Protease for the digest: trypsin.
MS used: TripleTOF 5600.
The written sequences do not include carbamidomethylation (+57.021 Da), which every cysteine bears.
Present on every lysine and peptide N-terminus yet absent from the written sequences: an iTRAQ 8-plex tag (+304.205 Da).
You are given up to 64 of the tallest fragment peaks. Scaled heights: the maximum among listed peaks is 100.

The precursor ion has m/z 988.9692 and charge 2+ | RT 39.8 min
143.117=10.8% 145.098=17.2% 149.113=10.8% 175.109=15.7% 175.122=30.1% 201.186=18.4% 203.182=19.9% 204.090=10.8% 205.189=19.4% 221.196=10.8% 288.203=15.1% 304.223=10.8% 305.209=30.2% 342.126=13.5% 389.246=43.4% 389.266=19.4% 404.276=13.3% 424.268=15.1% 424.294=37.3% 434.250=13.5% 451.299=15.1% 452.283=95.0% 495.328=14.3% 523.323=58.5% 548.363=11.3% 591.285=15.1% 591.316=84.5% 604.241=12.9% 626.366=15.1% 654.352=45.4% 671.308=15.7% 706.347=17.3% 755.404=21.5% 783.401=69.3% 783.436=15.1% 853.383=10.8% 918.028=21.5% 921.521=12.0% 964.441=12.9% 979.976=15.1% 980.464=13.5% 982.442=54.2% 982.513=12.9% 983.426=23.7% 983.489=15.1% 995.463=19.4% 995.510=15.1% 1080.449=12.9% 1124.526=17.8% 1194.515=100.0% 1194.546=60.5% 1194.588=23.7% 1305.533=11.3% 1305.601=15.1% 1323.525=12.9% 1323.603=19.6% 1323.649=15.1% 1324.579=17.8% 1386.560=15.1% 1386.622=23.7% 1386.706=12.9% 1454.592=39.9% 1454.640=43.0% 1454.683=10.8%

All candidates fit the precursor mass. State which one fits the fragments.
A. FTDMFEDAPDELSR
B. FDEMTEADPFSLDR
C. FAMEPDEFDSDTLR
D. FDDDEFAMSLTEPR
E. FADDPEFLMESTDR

C fits best.

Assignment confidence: 0.99
Matched peaks:
* 175.122 = y1
* 288.203 = y2
* 389.246 = y3
* 424.294 = a1
* 452.283 = b1
* 495.328 = a2
* 523.323 = b2
* 591.316 = y5
* 626.366 = a3
* 654.352 = b3
* 706.347 = y6
* 755.404 = a4
* 783.401 = b4
* 964.441 = y8-H2O
* 979.976 = prec-H2O^2
* 980.464 = prec-NH3^2
* 982.442 = y8
* 995.463 = b6
* 1080.449 = y9-NH3
* 1124.526 = b7
* 1194.515 = y10
* 1386.622 = b9
* 1454.592 = y12